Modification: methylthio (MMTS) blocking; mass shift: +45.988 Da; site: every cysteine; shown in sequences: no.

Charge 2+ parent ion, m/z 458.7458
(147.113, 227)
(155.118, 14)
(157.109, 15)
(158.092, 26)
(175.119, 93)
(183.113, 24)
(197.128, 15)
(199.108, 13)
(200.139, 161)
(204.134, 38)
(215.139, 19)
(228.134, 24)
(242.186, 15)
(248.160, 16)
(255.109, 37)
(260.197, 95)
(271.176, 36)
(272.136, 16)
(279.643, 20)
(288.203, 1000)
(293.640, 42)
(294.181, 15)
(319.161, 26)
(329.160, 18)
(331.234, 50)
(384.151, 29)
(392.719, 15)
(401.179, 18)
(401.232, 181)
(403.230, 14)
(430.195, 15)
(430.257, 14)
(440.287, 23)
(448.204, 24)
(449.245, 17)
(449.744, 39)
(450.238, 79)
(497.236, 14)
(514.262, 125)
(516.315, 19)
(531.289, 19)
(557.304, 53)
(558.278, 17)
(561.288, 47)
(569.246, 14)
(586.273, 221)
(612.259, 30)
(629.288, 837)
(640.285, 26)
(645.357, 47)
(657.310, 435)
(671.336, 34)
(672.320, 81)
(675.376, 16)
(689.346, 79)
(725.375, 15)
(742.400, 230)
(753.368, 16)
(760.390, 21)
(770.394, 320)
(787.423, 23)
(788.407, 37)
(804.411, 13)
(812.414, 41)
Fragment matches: y1+ +R (175.119) | y2+ +L (288.203) | y3+ +D (403.230) | y4+ +L (516.315) | y5+ +E (645.357) | y6++ +R (401.232) | b2+ +DR (272.136) | b3+ +E (401.179) | b4+ +L (514.262) | b5+ +D (629.288) | y1-H2O+ (157.109) | y1-NH3+ (158.092) | y2-NH3+ (271.176) | y6-NH3++ (392.719) | b2-NH3+ (255.109) | b3-NH3+ (384.151) | b4-NH3+ (497.236) | b5-NH3+ (612.259) | p-H2O++ (449.744) | p-NH3++ (450.238)
Shortlist:
* DRELDLR: 90%
Modified residues: none | Formula: C37H65N13O14 | Error: -0.4 ppm | Intensity explained: 50% | Backbone bonds with an ion: 6 of 6 | Residues the ladder does not order: none

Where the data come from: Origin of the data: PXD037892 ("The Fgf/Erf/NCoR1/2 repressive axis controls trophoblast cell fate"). Species sampled: Mus musculus. Conditions of this sample: strain: TSGFP trophoblast stem cell line; material: trophoblast stem cells; genotype: Tbl1x-3xFlag overexpression; treatment: PD0325901; dose: 3 µM; extract: anti-FLAG co-immunoprecipitation of nuclear extract, on-bead digest; method: Orbitrap Fusion Lumos. Digestion enzyme: trypsin. Fragmentation: HCD.